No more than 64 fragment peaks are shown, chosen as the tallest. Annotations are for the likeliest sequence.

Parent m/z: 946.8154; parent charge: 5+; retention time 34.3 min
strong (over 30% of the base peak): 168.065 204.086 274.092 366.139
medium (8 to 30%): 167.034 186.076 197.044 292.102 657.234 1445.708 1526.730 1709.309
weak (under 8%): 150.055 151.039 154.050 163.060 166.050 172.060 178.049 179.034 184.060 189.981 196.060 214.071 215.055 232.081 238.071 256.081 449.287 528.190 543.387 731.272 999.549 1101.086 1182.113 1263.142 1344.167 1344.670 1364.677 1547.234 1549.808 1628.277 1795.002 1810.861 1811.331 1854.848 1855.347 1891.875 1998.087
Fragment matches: no ion series assigned
Best candidate: no confident match
Precursor neutral mass: 4729.041 Da

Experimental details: Tissue samples come in paired C and N pieces from nine donors (G2–G10), possibly cancer and adjacent normal tissue. Plasma and RB samples were processed in triplicate with additional pretreatment variants (SMSC, RPR). The sample: material: plasma. Digestion: trypsin. Method used for fragmentation: HCD.